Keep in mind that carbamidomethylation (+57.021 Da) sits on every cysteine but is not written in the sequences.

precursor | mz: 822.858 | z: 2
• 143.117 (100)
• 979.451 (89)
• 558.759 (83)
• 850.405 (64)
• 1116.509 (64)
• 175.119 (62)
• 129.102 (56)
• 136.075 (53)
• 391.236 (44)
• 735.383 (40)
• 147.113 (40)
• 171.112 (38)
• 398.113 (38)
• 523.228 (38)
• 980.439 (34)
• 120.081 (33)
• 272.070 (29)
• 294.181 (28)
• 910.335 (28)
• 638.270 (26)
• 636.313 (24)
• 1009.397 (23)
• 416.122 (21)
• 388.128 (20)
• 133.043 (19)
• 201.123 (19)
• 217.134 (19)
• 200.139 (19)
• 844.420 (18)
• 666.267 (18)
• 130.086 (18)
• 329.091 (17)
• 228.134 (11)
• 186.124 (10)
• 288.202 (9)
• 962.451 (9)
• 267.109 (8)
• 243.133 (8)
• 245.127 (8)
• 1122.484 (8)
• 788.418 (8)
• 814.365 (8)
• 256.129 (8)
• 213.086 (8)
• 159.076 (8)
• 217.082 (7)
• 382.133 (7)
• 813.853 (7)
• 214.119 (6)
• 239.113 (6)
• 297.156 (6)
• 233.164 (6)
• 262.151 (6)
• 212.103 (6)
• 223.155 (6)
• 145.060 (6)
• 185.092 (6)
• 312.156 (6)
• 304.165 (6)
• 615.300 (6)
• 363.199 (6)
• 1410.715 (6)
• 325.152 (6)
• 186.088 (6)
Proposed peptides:
  CQ[Ammonia-loss]GSLHEDVICTSR, probability 75%
Precursor neutral mass: 1643.701 Da
Ions assigned:
m/z 175.119: y1
m/z 262.151: y2
m/z 363.199: y3
m/z 523.228: y4
m/z 636.313: y5
m/z 735.383: y6
m/z 850.405: y7
m/z 979.451: y8
m/z 1116.509: y9
m/z 558.759: y9(2+)
m/z 615.300: y10(2+)
m/z 272.070: b2
m/z 329.091: b3
m/z 416.122: b4
m/z 666.267: b6
m/z 910.335: b8
m/z 1009.397: b9
m/z 1122.484: b10
m/z 245.127: y2-17
m/z 398.113: b4-18
m/z 133.043: a1
m/z 388.128: a4
m/z 638.270: a6
m/z 813.853: precursor-18(2+)
m/z 145.060: int GS
m/z 201.123: int SL
m/z 239.113: int HE-28
m/z 267.109: int HE
m/z 382.133: int HED

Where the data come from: Sample source (organism): Homo sapiens. Experimental condition: strain: VM-CUB-1; material: cultured cells; genotype: empty vector control; health: urothelial carcinoma; medium: DMEM GlutaMAX with 10% fetal calf serum. Proteins were subjected to digestion with trypsin. Note that the data were acquired on Q Exactive with HCD fragmentation.